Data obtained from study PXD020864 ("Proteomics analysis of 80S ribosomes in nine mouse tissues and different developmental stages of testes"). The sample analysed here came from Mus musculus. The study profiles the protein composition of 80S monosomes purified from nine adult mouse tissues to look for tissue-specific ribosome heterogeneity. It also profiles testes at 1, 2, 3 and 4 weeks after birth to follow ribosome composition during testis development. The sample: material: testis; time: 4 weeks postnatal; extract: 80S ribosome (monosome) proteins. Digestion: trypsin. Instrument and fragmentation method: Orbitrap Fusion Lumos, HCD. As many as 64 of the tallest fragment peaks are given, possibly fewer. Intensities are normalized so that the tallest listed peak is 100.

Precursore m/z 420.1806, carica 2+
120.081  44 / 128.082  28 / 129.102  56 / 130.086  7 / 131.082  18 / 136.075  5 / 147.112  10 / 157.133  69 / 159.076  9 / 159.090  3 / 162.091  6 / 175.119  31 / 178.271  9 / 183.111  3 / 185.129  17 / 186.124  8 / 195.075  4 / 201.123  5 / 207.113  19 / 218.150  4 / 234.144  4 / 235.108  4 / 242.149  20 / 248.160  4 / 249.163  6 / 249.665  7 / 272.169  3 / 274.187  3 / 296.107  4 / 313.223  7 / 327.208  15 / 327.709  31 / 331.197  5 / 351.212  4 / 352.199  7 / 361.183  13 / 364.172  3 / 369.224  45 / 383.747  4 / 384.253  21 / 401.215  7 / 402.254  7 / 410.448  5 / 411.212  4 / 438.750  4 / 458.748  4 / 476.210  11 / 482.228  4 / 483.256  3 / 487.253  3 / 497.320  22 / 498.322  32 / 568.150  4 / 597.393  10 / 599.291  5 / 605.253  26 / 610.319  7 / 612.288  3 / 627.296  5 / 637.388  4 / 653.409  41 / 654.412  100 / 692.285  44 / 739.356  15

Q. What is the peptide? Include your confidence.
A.
- FSEDADR	confident

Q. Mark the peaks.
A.
* 120.081 = Imm-F
* 175.119 = y1+
* 207.113 = a2+
* 235.108 = b2+
* 361.183 = y3+
* 476.210 = y4+
* 605.253 = y5+
* 692.285 = y6+
Further peaks fit a co-eluting peptide: AIGVKPPR (2+), giving b2+ 185.129, b3+ 242.149, y2+ 272.169, y3+ 369.224, y4+ 497.320, y6+ 653.409